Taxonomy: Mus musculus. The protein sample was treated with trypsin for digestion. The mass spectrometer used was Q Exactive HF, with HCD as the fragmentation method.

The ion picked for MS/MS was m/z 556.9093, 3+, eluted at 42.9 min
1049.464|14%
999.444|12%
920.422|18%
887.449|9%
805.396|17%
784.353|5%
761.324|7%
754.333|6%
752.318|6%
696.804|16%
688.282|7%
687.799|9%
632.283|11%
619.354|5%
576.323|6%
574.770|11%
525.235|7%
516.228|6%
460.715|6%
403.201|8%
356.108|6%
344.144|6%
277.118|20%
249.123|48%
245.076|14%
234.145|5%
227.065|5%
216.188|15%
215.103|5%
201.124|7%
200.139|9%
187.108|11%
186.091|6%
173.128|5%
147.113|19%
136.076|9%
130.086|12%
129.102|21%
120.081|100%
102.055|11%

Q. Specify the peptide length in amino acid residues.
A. Its length is 14 residues.

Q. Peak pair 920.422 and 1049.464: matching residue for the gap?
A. The two peaks differ by 129.042; this matches glutamate (E), residue mass 129.043.

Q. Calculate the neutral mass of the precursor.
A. Neutral mass = 3 × (m/z − 1.00728) = 1667.706 Da.

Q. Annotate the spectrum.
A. 147.113 [y1] | 234.145 [y2] | 576.323 [y4] | 805.396 [y7] | 403.201 [y7(2+)] | 920.422 [y8] | 460.715 [y8(2+)] | 1049.464 [y9] | 525.235 [y9(2+)] | 574.770 [y10(2+)] | 632.283 [y11(2+)] | 696.804 [y12(2+)] | 761.324 [y13(2+)] | 277.118 [b2] | 129.102 [y1-18] | 130.086 [y1-17] | 516.228 [y9-18(2+)] | 687.799 [y12-18(2+)] | 752.318 [y13-18(2+)] | 249.123 [a2] | 187.108 [internal DV-28] | 215.103 [internal DV] | 227.065 [internal ED-18] | 245.076 [internal ED] | 344.144 [internal EDV] | 102.055 [imm(E)] | 120.081 [imm(F)]

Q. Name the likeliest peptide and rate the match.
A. FEEDVEDGGDRWSK, probability 0.99